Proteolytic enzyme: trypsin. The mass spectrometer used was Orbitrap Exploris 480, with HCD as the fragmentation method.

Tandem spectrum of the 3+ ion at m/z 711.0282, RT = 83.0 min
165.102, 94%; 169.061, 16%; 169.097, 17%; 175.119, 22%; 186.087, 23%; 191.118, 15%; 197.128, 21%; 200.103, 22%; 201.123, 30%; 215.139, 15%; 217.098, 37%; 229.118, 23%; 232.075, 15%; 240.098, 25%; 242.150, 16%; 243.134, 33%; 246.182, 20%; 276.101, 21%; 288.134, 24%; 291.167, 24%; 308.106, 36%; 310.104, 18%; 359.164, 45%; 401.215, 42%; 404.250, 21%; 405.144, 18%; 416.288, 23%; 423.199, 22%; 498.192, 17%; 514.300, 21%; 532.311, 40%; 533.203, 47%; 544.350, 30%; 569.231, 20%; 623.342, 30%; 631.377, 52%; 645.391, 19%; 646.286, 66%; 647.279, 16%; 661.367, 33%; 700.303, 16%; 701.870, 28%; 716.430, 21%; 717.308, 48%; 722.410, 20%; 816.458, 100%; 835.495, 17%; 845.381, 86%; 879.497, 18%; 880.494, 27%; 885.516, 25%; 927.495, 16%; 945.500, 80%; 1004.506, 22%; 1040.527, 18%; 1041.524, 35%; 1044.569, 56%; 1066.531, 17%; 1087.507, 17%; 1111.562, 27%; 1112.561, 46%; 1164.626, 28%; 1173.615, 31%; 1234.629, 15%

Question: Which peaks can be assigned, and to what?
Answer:
y2 +VK	246.182
y4 +GL	416.288
y6 +GA	544.350
y7 +S	631.377
y9 +GQ	816.458
y10 +E	945.500
y11 +V	1044.569
y12 +E	1173.615
b2 +M(ox)Q	276.101
b3 +E	405.144
b4 +Q	533.203
b5 +L	646.286
b7 +AQ	845.381
b9 +IE	1087.507
y10-H2O	927.495
b6-NH3	700.303
int GAG	186.087
int AGL	242.150

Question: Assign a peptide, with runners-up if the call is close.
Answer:
#1 M(ox)QEQLAQIEVEGQSGAGLVK: 99%
Probable co-eluting peptide: DDGEDDIFLPER/2 at m/z 710.81, with y1 175.119, y3 401.215, y4 514.300, y5 661.367, y8 1004.506